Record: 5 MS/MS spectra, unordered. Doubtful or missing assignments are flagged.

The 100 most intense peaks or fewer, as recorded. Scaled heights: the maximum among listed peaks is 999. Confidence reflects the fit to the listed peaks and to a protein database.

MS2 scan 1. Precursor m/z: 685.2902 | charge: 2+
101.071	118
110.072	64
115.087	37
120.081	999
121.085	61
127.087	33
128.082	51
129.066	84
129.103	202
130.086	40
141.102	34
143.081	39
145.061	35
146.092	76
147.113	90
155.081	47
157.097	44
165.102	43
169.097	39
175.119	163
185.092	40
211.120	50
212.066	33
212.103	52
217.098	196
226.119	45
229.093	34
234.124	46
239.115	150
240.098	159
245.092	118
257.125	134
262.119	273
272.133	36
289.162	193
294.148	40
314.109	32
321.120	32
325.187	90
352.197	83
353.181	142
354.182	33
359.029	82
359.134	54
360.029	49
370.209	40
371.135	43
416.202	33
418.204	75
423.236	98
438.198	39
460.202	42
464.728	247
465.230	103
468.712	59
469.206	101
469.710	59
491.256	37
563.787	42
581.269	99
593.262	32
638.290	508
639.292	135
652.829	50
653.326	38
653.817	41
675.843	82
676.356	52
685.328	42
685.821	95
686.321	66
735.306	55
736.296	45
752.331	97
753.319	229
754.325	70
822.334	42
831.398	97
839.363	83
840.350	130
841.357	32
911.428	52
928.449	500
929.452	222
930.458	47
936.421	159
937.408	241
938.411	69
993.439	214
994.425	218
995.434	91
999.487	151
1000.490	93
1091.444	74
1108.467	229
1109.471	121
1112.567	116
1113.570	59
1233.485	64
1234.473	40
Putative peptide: FNNGPSN[Deamidated]GYENR - 0.80 or FNN[Deamidated]GPSNGYENR - 0.15
Localization is not certain.
Assignments for the leading candidate:
120.081: imm. F
121.085: imm. F iso1
127.087: int. GP-CO
155.081: int. GP
157.097: int. PS-CO
175.119: y1
185.092: int. PS
229.093: int. NN
234.124: a2
245.092: b2-NH3
262.119: b2
272.133: y2-NH3
289.162: y2
359.134: b3-NH3
418.204: y3
460.202: y8-H2O(2+)
469.206: y8(2+)
469.710: y8(2+) iso1
581.269: y4
638.290: y5
639.292: y5 iso1
735.306: y6-H2O
736.296: y6-NH3
753.319: y6
754.325: y6 iso1
822.334: y7-H2O
840.350: y7
841.357: y7 iso1
937.408: y8
938.411: y8 iso1
994.425: y9
995.434: y9 iso1
1091.444: y10-NH3
1108.467: y10
1109.471: y10 iso1

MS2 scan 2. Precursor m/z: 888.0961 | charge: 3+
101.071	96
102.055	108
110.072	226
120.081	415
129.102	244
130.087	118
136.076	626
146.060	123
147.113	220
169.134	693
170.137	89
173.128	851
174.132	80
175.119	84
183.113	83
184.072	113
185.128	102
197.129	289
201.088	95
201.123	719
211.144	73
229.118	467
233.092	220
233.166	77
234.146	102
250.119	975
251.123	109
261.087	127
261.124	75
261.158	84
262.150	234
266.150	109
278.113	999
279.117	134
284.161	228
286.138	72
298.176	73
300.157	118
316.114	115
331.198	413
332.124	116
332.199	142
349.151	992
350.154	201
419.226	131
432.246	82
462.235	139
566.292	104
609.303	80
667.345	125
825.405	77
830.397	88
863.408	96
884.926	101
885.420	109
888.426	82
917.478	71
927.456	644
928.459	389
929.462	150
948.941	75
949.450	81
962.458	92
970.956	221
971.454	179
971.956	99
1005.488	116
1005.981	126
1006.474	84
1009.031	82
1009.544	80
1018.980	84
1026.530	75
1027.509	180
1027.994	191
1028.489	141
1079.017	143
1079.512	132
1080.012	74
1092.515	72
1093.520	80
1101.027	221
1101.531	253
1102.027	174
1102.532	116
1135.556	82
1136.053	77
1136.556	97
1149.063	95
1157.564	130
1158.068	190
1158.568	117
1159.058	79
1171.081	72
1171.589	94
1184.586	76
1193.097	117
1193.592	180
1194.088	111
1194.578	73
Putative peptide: NYALFIGDTVLVGEQSPASVMTPSK with a calcium ion in place of two protons (+37.947 Da); the site is not settled - 0.40 or something else - 0.60
Assignments:
101.071: imm. Q
120.081: imm. F
129.102: y1-H2O
130.087: y1-NH3
136.076: imm. Y
147.113: y1
173.128: int. TV-CO
174.132: int. TV-CO iso1
183.113: int. TV-H2O
185.128: int. AL
201.123: int. TV
233.166: int. LF-CO
234.146: y2
250.119: a2
251.123: a2 iso1
261.087: b2-NH3
261.158: int. LF
278.113: b2
279.117: b2 iso1
286.138: int. IGD
331.198: y3
332.124: b3-NH3
332.199: int. ALF
349.151: b3
350.154: b3 iso1
432.246: y4
462.235: b4
609.303: b5
825.405: y16-H2O(2+)
884.926: y17(2+)
885.420: y17(2+) iso1
917.478: y9
970.956: y19(2+)
971.454: y19(2+) iso1
971.956: y19(2+) iso2
1018.980: y20-NH3(2+)
1101.027: y21(2+)
1101.531: y21(2+) iso1
1102.027: y21(2+) iso2
1102.532: y21(2+) iso3
1157.564: y22(2+)
1158.068: y22(2+) iso1
1158.568: y22(2+) iso2
1184.586: y23-NH3(2+)
1193.097: y23(2+)
1193.592: y23(2+) iso1
1194.088: y23(2+) iso2

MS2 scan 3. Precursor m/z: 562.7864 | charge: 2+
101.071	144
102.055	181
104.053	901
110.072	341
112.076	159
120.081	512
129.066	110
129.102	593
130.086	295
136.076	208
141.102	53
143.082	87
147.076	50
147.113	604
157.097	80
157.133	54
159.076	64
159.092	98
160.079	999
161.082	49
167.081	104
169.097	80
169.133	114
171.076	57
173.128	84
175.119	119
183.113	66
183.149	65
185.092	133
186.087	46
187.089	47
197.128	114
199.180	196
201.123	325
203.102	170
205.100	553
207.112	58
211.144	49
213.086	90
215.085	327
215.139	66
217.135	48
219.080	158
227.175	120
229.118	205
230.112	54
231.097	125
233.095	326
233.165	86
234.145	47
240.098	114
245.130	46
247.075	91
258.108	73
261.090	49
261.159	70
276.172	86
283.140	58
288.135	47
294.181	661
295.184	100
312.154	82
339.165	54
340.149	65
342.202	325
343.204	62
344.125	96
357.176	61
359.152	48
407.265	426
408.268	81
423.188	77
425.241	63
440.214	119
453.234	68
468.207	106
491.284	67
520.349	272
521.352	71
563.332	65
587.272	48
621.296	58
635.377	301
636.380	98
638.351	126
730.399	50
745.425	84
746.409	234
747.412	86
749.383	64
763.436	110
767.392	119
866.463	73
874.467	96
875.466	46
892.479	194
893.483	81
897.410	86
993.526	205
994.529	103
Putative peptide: MTEQN[Deamidated]IIFK - 0.99
Molecular formula: C50H81N11O16S
Monoisotopic mass: 1123.5583 Da
Bonds covered: 8 of 8
Organism: Drosophila melanogaster
Order taken from the database: none
Assignments:
101.071: imm. Q
102.055: imm. E
104.053: imm. M
120.081: imm. F
129.102: y1-H2O
130.086: y1-NH3
147.113: y1
199.180: int. II-CO
201.123: int. N[Deamidated]I-CO
203.102: int. TE-CO
205.100: a2
213.086: int. TE-H2O
215.085: b2-H2O
227.175: int. II
229.118: int. N[Deamidated]I
230.112: int. EQ-CO
231.097: int. TE
233.095: b2
233.165: int. IF-CO
240.098: int. EQ-H2O
258.108: int. EQ
261.159: int. IF
276.172: y2-H2O
294.181: y2
295.184: y2 iso1
342.202: int. N[Deamidated]II
343.204: int. N[Deamidated]II iso1
344.125: b3-H2O
357.176: int. QN[Deamidated]I
407.265: y3
408.268: y3 iso1
520.349: y4
521.352: y4 iso1
635.377: y5
636.380: y5 iso1
746.409: y6-NH3
747.412: y6-NH3 iso1
763.436: y6
874.467: y7-H2O
875.466: y7-H2O iso1
892.479: y7
893.483: y7 iso1
993.526: y8
994.529: y8 iso1

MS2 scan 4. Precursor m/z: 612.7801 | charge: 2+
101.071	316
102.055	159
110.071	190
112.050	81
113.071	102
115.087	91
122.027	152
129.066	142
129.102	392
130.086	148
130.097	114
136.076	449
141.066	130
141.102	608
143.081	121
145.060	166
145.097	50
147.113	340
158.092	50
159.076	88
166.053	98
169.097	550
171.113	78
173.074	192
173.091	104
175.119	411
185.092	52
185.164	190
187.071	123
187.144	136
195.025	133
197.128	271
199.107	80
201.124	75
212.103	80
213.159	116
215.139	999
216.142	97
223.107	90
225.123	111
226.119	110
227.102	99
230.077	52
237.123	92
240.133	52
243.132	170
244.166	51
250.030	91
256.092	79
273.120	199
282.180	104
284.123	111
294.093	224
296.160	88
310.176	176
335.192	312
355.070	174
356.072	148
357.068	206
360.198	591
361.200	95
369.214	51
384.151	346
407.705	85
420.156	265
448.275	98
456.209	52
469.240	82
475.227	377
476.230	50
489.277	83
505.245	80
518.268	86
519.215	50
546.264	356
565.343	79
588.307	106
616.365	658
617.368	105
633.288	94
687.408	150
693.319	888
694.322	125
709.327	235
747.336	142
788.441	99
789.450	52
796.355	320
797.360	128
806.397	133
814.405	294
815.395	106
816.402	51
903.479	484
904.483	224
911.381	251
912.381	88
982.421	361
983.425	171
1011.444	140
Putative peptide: EIADSYAN[Deamidated]NAR - 0.98
Molecular formula: C50H77N15O21
Monoisotopic mass: 1223.5418 Da
Bonds covered: 8 of 10
Organism: Drosophila melanogaster
Order taken from the database: E1-I2, N9-A10
Assignments:
102.055: a1
136.076: imm. Y
158.092: y1-NH3
175.119: y1
215.139: a2
216.142: a2 iso1
225.123: b2-H2O
243.132: b2
296.160: b3-H2O
360.198: y3
361.200: y3 iso1
475.227: y4
476.230: y4 iso1
546.264: y5
709.327: y6
796.355: y7
797.360: y7 iso1
911.381: y8
912.381: y8 iso1
982.421: y9
983.425: y9 iso1

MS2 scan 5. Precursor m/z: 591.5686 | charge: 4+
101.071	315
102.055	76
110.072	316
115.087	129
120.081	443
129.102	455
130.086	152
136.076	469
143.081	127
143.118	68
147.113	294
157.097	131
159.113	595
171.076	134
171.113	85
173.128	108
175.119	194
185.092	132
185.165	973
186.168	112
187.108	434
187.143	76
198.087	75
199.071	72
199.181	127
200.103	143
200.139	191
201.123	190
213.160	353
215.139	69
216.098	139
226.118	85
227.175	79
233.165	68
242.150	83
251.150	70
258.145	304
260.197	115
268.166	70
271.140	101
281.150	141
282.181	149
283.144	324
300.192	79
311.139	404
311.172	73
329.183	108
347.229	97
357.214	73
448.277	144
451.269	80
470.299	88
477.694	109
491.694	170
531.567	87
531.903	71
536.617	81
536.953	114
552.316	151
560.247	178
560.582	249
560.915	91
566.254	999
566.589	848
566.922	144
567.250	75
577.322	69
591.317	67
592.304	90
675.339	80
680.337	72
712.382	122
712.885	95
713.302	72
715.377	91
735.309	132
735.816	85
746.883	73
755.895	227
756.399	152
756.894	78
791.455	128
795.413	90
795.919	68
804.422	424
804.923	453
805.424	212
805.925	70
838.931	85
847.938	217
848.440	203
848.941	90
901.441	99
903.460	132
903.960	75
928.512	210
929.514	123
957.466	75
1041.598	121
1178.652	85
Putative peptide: IVSVAAQSPSSSAHLHTLETSLK - 0.75 or something else - 0.25
Assignments:
101.071: imm. Q
102.055: imm. E
110.072: imm. H
129.102: y1-H2O
130.086: y1-NH3
147.113: y1
185.165: a2
186.168: a2 iso1
213.160: b2
242.150: int. VAA
258.145: int. SVA
260.197: y2
271.140: int. AAQ
282.181: b3-H2O
300.192: b3
329.183: int. SVAA
347.229: y3
357.214: int. VSVA
448.277: y4
470.299: b5
536.617: y15(3+)
536.953: y15(3+) iso1
567.250: int. PSSSAH
577.322: y5
712.382: y13(2+)
712.885: y13(2+) iso1
755.895: y14(2+)
756.399: y14(2+) iso1
791.455: y7
795.413: y15-H2O(2+)
795.919: y15-H2O(2+) iso1
804.422: y15(2+)
804.923: y15(2+) iso1
805.424: y15(2+) iso2
805.925: y15(2+) iso3
838.931: y16-H2O(2+)
847.938: y16(2+)
848.440: y16(2+) iso1
848.941: y16(2+) iso2
903.460: y17-NH3(2+)
903.960: y17-NH3(2+) iso1
928.512: y8
929.514: y8 iso1
1041.598: y9
1178.652: y10

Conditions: Sample species: Drosophila melanogaster. Peptides were produced with trypsin as the protease. For these measurements the instrument was Q Exactive and fragmentation was done by HCD.